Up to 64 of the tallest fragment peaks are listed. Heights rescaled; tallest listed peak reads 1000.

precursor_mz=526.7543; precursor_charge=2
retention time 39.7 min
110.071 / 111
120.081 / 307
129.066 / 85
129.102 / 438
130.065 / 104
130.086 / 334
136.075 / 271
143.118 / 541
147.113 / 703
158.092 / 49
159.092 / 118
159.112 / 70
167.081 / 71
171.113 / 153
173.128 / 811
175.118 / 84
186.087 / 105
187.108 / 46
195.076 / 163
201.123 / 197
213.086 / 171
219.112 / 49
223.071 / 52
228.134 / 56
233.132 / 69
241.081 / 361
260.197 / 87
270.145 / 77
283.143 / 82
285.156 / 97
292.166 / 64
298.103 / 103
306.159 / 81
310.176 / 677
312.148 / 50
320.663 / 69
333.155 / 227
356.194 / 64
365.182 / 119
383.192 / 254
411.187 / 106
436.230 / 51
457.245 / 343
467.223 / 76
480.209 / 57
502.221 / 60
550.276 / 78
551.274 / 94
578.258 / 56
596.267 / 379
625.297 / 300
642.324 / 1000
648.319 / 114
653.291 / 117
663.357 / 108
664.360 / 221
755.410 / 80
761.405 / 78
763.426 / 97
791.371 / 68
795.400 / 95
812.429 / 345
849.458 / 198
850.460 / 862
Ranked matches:
- EE[Dehydrated]GLNAFYK, probability 0.45
- E[Dehydrated]EGLNAFYK, probability 0.45
Positional isomers that this scan does not fully resolve.
Protein match: Solute carrier family 25 member 3 (Slc25a3, Q8VEM8)
Location: 205-213
Taxon: Mus musculus
Observed mass: 1051.494 Da
Ions assigned under the best match:
110.071 / 111 (n/a)
120.081 / 307 (immonium F)
129.066 / 85 (n/a)
129.102 / 438 (y(1)-H2O)
130.065 / 104 (n/a)
130.086 / 334 (y(1)-NH3)
136.075 / 271 (immonium Y)
143.118 / 541 (GL-CO internal)
147.113 / 703 (y(1))
158.092 / 49 (NA-CO internal)
159.092 / 118 (n/a)
159.112 / 70 (n/a)
167.081 / 71 (n/a)
171.113 / 153 (GL internal)
173.128 / 811 (n/a)
175.118 / 84 (n/a)
186.087 / 105 (NA internal)
187.108 / 46 (n/a)
195.076 / 163 (n/a)
201.123 / 197 (n/a)
213.086 / 171 (a(2))
219.112 / 49 (AF internal)
223.071 / 52 (b(2)-H2O)
228.134 / 56 (LN internal)
233.132 / 69 (n/a)
241.081 / 361 (b(2))
260.197 / 87 (n/a)
270.145 / 77 (n/a)
283.143 / 82 (n/a)
285.156 / 97 (GLN internal)
292.166 / 64 (y(2)-H2O)
298.103 / 103 (b(3))
306.159 / 81 (n/a)
310.176 / 677 (y(2))
312.148 / 50 (n/a)
320.663 / 69 (n/a)
333.155 / 227 (NAF internal)
356.194 / 64 (GLNA internal)
365.182 / 119 (n/a)
383.192 / 254 (a(4))
411.187 / 106 (b(4))
436.230 / 51 (n/a)
457.245 / 343 (y(3))
467.223 / 76 (n/a)
480.209 / 57 (n/a)
502.221 / 60 (n/a)
550.276 / 78 (n/a)
551.274 / 94 (n/a)
578.258 / 56 (b(6)-H2O)
596.267 / 379 (b(6))
625.297 / 300 (y(5)-NH3)
642.324 / 1000 (y(5))
648.319 / 114 (n/a)
653.291 / 117 (n/a)
663.357 / 108 (n/a)
664.360 / 221 (n/a)
755.410 / 80 (y(6))
761.405 / 78 (n/a)
763.426 / 97 (n/a)
791.371 / 68 (n/a)
795.400 / 95 (y(7)-NH3)
812.429 / 345 (y(7))
849.458 / 198 (n/a)
850.460 / 862 (n/a)

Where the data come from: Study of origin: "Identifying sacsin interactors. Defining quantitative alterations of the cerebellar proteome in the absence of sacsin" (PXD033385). Species listed for the study: Homo sapiens and Mus musculus. Experimental condition: strain: C57BL/6; material: cerebellum; genotype: wild type; extract: whole tissue lysate (8 M urea); method: Orbitrap Exploris 480. Enzymatic digestion was performed using trypsin. MS2 fragmentation method: HCD.